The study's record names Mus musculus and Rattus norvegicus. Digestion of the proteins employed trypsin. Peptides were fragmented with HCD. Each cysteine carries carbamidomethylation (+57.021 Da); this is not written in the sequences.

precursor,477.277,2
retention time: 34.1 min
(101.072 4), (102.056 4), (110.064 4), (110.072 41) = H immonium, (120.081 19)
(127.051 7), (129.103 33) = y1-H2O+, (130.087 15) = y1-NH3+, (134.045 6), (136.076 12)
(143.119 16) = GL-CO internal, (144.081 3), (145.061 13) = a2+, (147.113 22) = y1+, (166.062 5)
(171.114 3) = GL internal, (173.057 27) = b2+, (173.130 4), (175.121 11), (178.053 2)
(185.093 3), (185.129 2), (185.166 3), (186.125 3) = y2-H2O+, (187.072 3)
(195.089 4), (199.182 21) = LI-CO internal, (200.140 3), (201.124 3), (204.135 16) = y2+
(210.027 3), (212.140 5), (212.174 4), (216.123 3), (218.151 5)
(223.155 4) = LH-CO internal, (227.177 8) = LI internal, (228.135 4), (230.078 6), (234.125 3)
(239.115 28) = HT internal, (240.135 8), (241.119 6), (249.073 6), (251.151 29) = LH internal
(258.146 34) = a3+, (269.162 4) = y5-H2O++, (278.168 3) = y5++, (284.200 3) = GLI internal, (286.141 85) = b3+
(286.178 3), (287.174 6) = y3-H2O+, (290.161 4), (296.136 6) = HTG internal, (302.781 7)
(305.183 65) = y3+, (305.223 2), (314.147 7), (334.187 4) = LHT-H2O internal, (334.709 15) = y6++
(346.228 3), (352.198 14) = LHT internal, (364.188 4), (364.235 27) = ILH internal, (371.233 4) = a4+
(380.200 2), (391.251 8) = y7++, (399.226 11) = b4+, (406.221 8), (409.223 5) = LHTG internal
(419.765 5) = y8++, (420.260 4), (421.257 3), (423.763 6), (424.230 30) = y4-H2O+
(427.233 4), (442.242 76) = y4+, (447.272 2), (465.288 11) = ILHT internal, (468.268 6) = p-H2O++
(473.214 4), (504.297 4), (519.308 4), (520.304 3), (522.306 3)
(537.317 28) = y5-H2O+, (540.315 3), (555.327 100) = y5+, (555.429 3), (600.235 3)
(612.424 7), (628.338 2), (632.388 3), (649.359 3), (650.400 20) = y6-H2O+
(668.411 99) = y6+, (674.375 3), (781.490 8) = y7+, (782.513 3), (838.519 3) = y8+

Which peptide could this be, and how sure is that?
1) N(deam)GLILHTGK	0.99

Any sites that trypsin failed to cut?
None.